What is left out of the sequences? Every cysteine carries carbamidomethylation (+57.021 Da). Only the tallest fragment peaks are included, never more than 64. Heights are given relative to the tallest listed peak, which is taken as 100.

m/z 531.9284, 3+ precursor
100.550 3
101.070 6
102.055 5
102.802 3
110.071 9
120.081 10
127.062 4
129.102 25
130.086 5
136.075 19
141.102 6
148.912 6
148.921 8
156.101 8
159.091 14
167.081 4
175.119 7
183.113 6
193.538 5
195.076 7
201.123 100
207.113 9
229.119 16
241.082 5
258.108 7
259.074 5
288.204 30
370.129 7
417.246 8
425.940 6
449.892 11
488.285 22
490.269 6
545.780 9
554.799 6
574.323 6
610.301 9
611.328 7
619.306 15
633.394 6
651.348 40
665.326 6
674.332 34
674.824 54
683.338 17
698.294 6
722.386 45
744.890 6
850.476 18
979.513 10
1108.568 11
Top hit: DIQEEEKAYAELR - secure, 99%
Formula: C68H108N18O26 | Theoretical neutral mass: 1592.7682 Da | Intensity explained: 70% | Cleavages seen: 11 of 12 | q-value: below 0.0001 | Taxon: Toxoplasma gondii | Measured neutral mass: 1592.763 Da | Order not fixed by the main ion series: D1-I2
Peak identities:
y(1)	175.119
y(2)	288.204
y(3)	417.246
y(4)	488.285
y(5)	651.348
y(6)	722.386
y(7)	850.476
y(8)	979.513
y(8)++	490.269
y(9)	1108.568
y(10)++	619.306
y(11)++	683.338
b(2)	229.119
y(9)-H2O++	545.780
y(10)-H2O++	610.301
y(11)-H2O++	674.332
y(11)-NH3++	674.824
a(2)	201.123
internal QE	258.108
Q immonium	101.070
E immonium	102.055
Y immonium	136.075

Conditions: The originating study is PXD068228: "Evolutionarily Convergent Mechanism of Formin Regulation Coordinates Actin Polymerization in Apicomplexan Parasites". The sample comes from Toxoplasma gondii ME49. Peptides were produced with trypsin as the protease. Source instrument: Orbitrap Eclipse.